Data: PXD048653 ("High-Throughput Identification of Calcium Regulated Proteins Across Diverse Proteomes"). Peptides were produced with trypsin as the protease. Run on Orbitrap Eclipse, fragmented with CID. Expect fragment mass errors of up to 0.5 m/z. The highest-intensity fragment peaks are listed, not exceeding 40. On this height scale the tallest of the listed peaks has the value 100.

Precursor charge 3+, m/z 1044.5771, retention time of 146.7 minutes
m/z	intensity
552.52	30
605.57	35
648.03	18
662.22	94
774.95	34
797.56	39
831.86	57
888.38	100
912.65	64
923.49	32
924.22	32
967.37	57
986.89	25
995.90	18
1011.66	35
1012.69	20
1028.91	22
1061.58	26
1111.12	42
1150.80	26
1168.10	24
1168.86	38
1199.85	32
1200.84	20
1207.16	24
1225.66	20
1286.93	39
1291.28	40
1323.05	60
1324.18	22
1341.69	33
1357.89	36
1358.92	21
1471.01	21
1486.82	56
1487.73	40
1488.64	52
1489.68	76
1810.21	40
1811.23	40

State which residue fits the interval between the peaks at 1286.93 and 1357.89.
Observed difference: 70.96. Matching residue: alanine (A). Residue mass: 71.04.

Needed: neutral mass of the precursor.
3130.709 Da, the result of (m/z minus 1.00728) times 3.

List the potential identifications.
(tmtpro)-GQTEGK(tmtpro)IPELLASGMVDNMTK(tmtpro) [very high]

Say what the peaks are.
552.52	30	y2
605.57	35	b6²⁺
648.03	18	none
662.22	94	b7²⁺
774.95	34	none
797.56	39	y4
831.86	57	b10²⁺
888.38	100	b11²⁺
912.65	64	y5
923.49	32	none
924.22	32	none
967.37	57	b13²⁺
986.89	25	b14-H2O²⁺
995.90	18	b14²⁺
1011.66	35	y6
1012.69	20	y6+i
1028.91	22	none
1061.58	26	b15²⁺
1111.12	42	b16²⁺
1150.80	26	none
1168.10	24	b17²⁺
1168.86	38	none
1199.85	32	y8
1200.84	20	y8+i
1207.16	24	y17²⁺
1225.66	20	b18²⁺
1286.93	39	y9
1291.28	40	none
1323.05	60	b7
1324.18	22	b7+i
1341.69	33	b20²⁺
1357.89	36	y10
1358.92	21	y10+i
1471.01	21	y11
1486.82	56	none
1487.73	40	none
1488.64	52	none
1489.68	76	none
1810.21	40	y14
1811.23	40	y14+i

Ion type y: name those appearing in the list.
y2, y4, y5, y6, y8, y9, y10, y11, y14 and y17.